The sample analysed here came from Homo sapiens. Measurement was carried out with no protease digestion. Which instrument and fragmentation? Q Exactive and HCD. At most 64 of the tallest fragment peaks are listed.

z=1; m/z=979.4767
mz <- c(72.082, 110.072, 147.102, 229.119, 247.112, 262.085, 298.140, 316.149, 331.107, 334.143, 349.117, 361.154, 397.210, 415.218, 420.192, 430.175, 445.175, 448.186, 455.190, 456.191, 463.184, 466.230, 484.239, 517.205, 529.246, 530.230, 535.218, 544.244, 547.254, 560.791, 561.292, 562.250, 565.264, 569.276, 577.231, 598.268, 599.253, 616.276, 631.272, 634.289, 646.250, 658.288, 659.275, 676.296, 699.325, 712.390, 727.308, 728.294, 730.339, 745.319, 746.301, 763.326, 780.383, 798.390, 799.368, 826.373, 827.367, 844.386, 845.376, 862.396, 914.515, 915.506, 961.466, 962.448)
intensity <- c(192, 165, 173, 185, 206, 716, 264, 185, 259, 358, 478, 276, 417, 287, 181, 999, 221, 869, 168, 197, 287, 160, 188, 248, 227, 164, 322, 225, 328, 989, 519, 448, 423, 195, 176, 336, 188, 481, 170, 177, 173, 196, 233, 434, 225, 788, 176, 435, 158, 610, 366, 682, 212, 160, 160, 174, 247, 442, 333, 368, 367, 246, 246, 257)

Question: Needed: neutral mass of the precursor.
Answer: 978.469 Da, which is the difference m/z − 1.00728 multiplied by 1.

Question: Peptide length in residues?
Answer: Residues: 9.

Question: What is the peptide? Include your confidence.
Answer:
* VESVM[+15.9949]NSVV, 0.99

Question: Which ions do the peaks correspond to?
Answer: 72.082: V immonium, 229.119: b2, 316.149: b3, 331.107: M[+15.9949]NS-H2O internal, 334.143: SVM[+15.9949] internal, 349.117: M[+15.9949]NS internal, 361.154: VM[+15.9949]N internal, 397.210: b4-H2O, 415.218: b4, 448.186: SVM[+15.9949]N internal, 463.184: ESVM[+15.9949] internal, 544.244: b5-H2O, 547.254: y5-H2O, 562.250: b5, 565.264: y5, 658.288: b6-H2O, 659.275: b6-NH3, 676.296: b6, 699.325: b7-CH4SO, 745.319: b7-H2O, 746.301: b7-NH3, 763.326: b7, 844.386: b8-H2O, 845.376: b8-NH3, 862.396: b8, 961.466: precursor-H2O, 962.448: precursor-NH3

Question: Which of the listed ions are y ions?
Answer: y5.

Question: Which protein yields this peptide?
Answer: Eukaryotic translation initiation factor 3 subunit M (EIF3M, Q7L2H7), residues 60 to 68.